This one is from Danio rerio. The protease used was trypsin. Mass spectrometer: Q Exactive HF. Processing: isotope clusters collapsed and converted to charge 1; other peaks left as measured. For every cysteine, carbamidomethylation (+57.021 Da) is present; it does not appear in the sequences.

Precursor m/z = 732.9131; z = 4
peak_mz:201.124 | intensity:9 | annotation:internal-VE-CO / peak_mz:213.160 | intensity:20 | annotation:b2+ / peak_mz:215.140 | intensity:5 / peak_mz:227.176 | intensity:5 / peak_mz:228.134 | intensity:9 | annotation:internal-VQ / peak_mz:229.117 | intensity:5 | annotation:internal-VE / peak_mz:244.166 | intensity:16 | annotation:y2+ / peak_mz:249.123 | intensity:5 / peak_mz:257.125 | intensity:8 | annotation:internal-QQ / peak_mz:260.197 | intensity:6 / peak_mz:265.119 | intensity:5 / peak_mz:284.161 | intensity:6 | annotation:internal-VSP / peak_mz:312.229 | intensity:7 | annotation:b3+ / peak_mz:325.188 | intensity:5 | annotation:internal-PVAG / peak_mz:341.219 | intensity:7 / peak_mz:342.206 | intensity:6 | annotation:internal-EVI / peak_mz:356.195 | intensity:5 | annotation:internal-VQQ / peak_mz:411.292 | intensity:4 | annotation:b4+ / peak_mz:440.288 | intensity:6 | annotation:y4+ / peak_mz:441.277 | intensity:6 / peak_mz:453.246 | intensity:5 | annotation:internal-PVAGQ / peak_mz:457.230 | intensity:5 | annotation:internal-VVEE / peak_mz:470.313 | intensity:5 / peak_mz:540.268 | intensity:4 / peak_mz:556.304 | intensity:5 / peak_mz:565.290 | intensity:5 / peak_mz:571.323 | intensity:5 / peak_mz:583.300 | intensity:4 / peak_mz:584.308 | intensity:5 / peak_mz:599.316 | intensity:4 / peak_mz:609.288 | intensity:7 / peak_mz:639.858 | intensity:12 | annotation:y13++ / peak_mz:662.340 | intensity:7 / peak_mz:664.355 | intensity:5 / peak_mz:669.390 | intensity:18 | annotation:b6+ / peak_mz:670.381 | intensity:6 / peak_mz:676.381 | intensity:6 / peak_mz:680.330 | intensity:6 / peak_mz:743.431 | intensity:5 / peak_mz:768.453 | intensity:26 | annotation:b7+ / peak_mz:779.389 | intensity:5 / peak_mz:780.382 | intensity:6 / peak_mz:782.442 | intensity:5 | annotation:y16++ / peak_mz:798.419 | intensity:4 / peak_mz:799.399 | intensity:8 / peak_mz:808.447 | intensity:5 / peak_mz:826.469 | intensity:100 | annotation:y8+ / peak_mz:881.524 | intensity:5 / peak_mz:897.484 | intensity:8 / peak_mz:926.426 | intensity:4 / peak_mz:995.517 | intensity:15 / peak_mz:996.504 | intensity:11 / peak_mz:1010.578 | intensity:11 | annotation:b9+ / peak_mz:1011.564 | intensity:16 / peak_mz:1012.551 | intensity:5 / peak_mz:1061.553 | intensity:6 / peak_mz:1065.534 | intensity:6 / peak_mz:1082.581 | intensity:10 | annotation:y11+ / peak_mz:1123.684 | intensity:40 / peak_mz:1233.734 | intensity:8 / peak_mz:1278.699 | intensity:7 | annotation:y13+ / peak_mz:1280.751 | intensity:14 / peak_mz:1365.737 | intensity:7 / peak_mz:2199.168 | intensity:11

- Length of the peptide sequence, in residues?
  28 residues long.

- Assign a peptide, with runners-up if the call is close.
  IVVVEEVIEVQQVVSPVAGQPTTSPVPK
Confidence: 0.99

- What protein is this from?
  Plectin isoform X1 (plecb, A0A8M9PDC8), residues 1342 to 1369.